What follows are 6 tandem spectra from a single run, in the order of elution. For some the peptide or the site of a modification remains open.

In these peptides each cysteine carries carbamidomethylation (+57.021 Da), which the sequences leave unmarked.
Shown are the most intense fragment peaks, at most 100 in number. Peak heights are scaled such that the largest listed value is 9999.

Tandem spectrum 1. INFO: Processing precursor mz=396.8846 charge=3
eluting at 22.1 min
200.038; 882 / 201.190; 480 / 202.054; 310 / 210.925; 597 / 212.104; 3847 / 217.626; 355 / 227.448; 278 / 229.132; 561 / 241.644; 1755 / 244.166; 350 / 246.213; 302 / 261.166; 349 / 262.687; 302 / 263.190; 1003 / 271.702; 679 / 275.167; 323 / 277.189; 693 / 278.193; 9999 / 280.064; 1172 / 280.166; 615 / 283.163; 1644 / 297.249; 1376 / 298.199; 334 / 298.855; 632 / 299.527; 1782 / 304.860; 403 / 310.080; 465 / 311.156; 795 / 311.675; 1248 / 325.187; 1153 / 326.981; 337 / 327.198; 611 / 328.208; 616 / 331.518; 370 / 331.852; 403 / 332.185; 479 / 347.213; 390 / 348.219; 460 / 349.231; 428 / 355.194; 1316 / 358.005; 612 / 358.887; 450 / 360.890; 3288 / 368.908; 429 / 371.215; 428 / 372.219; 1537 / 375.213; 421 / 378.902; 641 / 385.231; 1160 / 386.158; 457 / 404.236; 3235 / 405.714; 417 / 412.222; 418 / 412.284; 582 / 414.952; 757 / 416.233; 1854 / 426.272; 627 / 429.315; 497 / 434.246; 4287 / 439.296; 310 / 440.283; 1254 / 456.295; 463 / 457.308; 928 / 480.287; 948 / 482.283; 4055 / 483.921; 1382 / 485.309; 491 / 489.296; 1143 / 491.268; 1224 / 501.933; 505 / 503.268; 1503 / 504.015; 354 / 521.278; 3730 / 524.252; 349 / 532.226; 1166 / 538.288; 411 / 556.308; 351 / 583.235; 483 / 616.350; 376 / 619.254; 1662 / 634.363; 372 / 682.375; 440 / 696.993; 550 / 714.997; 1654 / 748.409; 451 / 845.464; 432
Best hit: IK[+4.0251]PNLSSS[+79.9663]PR[+6.0201] (very likely); IK[+4.0251]PNLSS[+79.9663]SPR[+6.0201] (long shot)
Mods: a SILAC label on K2, phosphorylation on S8 and a heavy SILAC label on R10; Formula: C41[13C]6H80[2H]4N15O18P
Peak annotations for the leading candidate: {"y2": 278.19, "y4": 532.23, "y5": 619.25, "y9^2+": 538.29, "b2": 246.21, "b4": 457.31, "y2-NH3": 261.17, "y3-H3PO4": 347.21, "y4-H3PO4": 434.25, "y4-H3PO4^2+": 217.63, "y5-H3PO4": 521.28, "y6-H3PO4": 634.36, "y7-H3PO4": 748.41, "y8-H3PO4": 845.46, "y9-H3PO4^2+": 489.30, "b4-H2O": 439.30, "b4-NH3": 440.28, "b5-NH3^2+": 277.19, "a4": 429.32, "int. PNL": 325.19, "int. PNLS": 412.22}

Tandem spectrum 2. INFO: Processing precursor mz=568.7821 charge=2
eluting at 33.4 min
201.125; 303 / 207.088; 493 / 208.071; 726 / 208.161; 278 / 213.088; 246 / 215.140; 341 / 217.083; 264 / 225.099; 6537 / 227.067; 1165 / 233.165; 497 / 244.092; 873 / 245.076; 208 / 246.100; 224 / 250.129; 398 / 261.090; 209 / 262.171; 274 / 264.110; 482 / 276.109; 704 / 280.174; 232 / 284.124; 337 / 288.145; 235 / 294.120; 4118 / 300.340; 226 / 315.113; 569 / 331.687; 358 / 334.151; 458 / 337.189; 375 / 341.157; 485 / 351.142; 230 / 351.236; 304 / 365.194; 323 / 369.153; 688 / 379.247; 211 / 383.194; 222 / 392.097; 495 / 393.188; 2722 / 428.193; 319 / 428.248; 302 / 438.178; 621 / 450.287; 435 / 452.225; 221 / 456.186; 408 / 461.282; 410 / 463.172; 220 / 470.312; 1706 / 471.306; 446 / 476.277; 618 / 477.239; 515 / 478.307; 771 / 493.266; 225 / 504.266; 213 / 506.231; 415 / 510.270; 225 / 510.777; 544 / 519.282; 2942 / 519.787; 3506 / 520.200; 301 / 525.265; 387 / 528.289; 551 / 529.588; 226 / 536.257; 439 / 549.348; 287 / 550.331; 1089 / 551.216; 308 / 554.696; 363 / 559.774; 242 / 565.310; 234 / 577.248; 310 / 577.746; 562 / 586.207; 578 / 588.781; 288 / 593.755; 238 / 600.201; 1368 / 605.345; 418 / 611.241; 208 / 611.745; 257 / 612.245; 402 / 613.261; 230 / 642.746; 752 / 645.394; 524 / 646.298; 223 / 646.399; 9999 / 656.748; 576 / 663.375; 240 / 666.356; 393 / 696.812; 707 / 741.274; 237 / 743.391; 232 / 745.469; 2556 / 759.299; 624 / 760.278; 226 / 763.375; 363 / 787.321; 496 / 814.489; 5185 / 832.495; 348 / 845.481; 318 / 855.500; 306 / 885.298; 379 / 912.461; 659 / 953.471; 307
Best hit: SHS[+79.9663]VPAPSIR[+6.0201] (near certain)
Mods: phosphorylation on S3 and a heavy SILAC label on R10; Formula: C39[13C]6H76N15O17P; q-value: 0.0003
Peak annotations: {"y4": 478.31, "y5": 549.35, "y6": 646.40, "y7": 745.47, "y8": 912.46, "y9^2+": 525.27, "b2": 225.10, "b3": 392.10, "y4-NH3": 461.28, "y8-H3PO4": 814.49, "y9-H3PO4^2+": 476.28, "b2-H2O": 207.09, "b3-H3PO4": 294.12, "b4-H3PO4": 393.19, "p-H3PO4^2+": 519.79, "p-H2O^2+": 559.77, "int. SI": 201.13}

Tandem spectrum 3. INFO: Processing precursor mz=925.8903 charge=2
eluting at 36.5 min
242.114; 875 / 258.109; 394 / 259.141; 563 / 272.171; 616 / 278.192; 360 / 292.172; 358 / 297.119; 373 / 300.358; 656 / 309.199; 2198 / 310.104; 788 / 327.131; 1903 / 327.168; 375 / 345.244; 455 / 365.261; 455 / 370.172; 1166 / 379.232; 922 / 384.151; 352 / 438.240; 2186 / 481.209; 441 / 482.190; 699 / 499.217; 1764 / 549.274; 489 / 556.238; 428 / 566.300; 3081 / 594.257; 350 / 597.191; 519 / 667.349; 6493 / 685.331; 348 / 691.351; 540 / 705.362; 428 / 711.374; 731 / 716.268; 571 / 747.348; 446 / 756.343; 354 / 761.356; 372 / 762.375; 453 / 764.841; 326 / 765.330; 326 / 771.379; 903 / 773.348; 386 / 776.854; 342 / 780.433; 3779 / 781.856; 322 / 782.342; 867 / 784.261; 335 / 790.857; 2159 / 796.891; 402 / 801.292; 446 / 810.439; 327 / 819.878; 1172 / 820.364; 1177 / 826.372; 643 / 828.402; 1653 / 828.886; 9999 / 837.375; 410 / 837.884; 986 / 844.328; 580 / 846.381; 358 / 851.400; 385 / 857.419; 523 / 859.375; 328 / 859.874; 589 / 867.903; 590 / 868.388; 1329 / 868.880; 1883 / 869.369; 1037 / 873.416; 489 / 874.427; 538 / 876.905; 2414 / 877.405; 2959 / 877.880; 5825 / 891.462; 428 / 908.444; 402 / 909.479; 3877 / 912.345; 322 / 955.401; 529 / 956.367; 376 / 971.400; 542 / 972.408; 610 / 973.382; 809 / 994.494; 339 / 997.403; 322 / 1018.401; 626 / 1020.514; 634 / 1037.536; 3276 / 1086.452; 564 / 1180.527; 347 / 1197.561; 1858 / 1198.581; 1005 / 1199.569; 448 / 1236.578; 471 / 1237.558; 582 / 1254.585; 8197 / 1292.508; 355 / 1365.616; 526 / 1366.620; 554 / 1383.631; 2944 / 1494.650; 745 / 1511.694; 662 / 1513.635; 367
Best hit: TAS[+79.9663]QEGCQELTQEQR[+6.0201] (very likely); T[+79.9663]ASQEGCQELTQEQR[+6.0201] (long shot)
Mods: phosphorylation on S3 and a heavy SILAC label on R15; Formula: C62[13C]6H114N23O33PS
Peak annotations for the leading candidate: {"y2": 309.20, "y3": 438.24, "y4": 566.30, "y5": 667.35, "y6": 780.43, "y7": 909.48, "y8": 1037.54, "y9": 1197.56, "y10": 1254.59, "y11": 1383.63, "y12": 1511.69, "y12^2+": 756.34, "b5": 597.19, "y2-NH3": 292.17, "y4-NH3": 549.27, "y7-H2O": 891.46, "y8-NH3": 1020.51, "y9-NH3": 1180.53, "y10-H2O": 1236.58, "y10-NH3": 1237.56, "y11-H2O": 1365.62, "y11-NH3": 1366.62, "y12-NH3": 1494.65, "y12-H2O^2+": 747.35, "y13-H3PO4^2+": 790.86, "y14-H3PO4^2+": 826.37, "b3-H3PO4": 242.11, "b4-H3PO4": 370.17, "b5-H3PO4": 499.22, "b6-H3PO4": 556.24, "b7-H3PO4": 716.27, "b8-H3PO4": 844.33, "b9-H3PO4": 973.38, "b10-H3PO4": 1086.45, "p-H3PO4^2+": 876.91, "int. QE": 258.11, "p-H3PO4^2+ 13C": 877.41}

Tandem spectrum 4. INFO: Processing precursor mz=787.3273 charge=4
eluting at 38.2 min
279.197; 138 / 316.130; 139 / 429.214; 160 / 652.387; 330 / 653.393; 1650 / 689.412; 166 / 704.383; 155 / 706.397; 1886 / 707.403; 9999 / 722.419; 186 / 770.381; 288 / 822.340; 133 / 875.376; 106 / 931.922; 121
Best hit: ETQTHENMSQLSEEEQNK[+4.0251]DYQDCS[+79.9663]K[+4.0251] (long shot); ETQTHENMSQLS[+79.9663]EEEQNK[+4.0251]DYQDCSK[+4.0251] (long shot)
Peak annotations for the leading candidate: {"y14-H3PO4^2+": 875.38, "y15-H3PO4^2+": 931.92, "b7-H2O": 822.34}

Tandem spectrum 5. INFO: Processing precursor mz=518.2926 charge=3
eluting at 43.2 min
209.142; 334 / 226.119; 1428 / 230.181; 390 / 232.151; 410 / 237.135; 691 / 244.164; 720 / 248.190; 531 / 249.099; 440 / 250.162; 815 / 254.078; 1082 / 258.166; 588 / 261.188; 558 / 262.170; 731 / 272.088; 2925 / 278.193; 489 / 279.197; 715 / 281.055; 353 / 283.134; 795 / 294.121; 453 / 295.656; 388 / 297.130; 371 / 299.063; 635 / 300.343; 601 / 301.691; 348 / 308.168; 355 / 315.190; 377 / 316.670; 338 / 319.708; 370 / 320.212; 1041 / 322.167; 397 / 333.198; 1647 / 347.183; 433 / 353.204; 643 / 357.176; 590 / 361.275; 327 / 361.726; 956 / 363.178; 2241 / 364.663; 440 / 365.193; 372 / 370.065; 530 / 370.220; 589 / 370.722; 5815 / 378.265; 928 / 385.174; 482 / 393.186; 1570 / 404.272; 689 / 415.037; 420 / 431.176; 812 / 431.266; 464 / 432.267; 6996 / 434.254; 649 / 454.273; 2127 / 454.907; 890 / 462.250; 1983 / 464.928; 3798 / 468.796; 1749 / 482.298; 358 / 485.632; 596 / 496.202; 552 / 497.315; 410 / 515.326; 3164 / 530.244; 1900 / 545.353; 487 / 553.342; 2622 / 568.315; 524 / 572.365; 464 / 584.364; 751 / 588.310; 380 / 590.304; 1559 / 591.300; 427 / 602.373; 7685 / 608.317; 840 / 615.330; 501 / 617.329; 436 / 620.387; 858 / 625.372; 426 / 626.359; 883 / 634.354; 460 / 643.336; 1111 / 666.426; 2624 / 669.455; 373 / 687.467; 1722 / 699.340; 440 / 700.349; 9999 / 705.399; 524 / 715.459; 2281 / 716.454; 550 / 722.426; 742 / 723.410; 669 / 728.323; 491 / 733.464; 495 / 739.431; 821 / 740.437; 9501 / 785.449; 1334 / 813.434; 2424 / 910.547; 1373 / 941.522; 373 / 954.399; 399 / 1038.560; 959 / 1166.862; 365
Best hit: R[+6.0201]ST[+79.9663]VLGLPQHVQK[+4.0251] (toss-up); R[+6.0201]S[+79.9663]TVLGLPQHVQK[+4.0251] (long shot)
Peak annotations for the leading candidate: {"y2": 279.20, "y3": 378.27, "y4": 515.33, "y4^2+": 258.17, "y6": 740.44, "y6^2+": 370.72, "y8": 910.55, "b2": 250.16, "b3": 431.18, "b4": 530.24, "b5": 643.34, "b5^2+": 322.17, "b6": 700.35, "b7": 813.43, "b9": 1038.56, "b10^2+": 588.31, "y2-H2O": 261.19, "y2-NH3": 262.17, "y4-H2O": 497.32, "y5-NH3": 626.36, "y6-NH3": 723.41, "y10-NH3^2+": 553.34, "b2-H2O": 232.15, "b3-H3PO4": 333.20, "b4-H3PO4": 432.27, "b5-H3PO4": 545.35, "b6-H3PO4": 602.37, "b6-H3PO4^2+": 301.69, "b7-H3PO4": 715.46, "a5": 615.33, "p-H3PO4^3+": 485.63, "int. HV-CO": 209.14, "int. PQ": 226.12, "int. HV": 237.14, "int. PQH": 363.18, "int. QHV": 365.19, "int. PQHV": 462.25, "int. PQHVQ": 590.30}

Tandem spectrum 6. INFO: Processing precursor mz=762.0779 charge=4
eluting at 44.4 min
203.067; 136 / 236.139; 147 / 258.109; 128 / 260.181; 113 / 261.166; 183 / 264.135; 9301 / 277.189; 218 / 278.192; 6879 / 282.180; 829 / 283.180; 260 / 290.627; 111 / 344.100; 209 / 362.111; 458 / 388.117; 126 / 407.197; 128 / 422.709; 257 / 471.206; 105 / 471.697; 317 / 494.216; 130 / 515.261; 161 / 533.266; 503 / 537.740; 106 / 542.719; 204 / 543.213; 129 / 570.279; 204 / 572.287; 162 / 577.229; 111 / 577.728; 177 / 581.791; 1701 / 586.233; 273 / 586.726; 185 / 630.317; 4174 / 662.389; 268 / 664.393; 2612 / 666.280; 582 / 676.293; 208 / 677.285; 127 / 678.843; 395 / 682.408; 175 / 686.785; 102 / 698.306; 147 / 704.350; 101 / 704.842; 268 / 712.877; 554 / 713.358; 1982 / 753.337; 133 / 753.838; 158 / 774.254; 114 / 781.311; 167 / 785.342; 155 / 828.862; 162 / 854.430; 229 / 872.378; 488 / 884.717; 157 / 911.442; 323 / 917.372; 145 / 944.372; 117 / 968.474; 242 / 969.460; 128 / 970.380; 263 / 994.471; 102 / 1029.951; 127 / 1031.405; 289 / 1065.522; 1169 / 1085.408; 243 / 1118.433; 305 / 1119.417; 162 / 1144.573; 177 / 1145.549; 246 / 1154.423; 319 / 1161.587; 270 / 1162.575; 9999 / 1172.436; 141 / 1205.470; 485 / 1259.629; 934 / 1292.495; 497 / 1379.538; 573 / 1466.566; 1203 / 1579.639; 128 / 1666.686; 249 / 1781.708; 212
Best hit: QEM[+15.9949]GR[+6.0201]S[+79.9663]PVDSLSSSSSSYDGSDR[+6.0201]EDPR[+6.0201] (very likely)
Mods: oxidation on M3, a heavy SILAC label on R5, phosphorylation on S6, a heavy SILAC label on R23 and a heavy SILAC label on R27; Formula: C97[13C]18H184N37O55PS; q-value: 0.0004
Peak annotations: {"y2": 278.19, "y14^2+": 785.34, "y15^2+": 828.86, "y16^2+": 872.38, "y19^2+": 1029.95, "b2": 258.11, "y2-H2O": 260.18, "y2-NH3": 261.17, "b3-NH3": 388.12, "b6-NH3": 774.25, "b8-NH3": 970.38, "b9-NH3": 1085.41, "b9-H2O^2+": 542.72, "b9-NH3^2+": 543.21, "b10-NH3": 1172.44, "b10-H2O^2+": 586.23, "b10-NH3^2+": 586.73, "b12-NH3^2+": 686.79}

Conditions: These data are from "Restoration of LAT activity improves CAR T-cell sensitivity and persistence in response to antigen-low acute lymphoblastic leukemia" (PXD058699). Organism: Homo sapiens. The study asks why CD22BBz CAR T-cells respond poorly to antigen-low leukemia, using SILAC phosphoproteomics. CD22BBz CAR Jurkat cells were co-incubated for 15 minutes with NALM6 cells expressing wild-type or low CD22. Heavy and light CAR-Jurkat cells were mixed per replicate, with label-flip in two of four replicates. SDS/TCEP lysis, SP3 digestion with Lys-C/trypsin, TiO2 then Fe-NTA phosphopeptide enrichment, high-pH C18 fractionation into 12 concatenated fractions; SILAC (light/medium/heavy) analysed on Q Exactive HF-X. Digestion was done with trypsin. The instrument was Q Exactive HF-X, and the fragmentation method was HCD.